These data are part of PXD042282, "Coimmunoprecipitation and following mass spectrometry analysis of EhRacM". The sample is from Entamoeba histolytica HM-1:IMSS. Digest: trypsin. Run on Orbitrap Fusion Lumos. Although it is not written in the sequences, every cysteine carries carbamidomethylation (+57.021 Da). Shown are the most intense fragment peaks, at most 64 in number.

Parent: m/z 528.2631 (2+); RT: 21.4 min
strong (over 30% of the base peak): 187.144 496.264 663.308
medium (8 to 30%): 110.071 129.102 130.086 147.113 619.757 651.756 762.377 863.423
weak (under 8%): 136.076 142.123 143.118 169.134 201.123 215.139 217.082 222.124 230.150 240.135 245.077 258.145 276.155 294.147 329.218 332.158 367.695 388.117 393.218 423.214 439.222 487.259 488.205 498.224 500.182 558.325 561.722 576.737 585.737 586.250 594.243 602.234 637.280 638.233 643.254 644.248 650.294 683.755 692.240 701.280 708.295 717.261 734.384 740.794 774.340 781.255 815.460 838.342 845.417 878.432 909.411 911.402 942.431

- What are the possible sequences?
  IYRDDVM(ox)K (very strong, 98%)

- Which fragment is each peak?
  129.102 is y1-H2O, 130.086 is y1-NH3, 136.076 is immonium Y, 147.113 is y1, 230.150 is y2-CH4SO, 294.147 is y2, 329.218 is y3-CH4SO, 332.158 is b5 2+, 393.218 is y3, 496.264 is p-CH4SO 2+, 663.308 is b5, 734.384 is a6, 762.377 is b6, 845.417 is b7-CH4SO, 878.432 is y7-CH4SO, 909.411 is b7, 942.431 is y7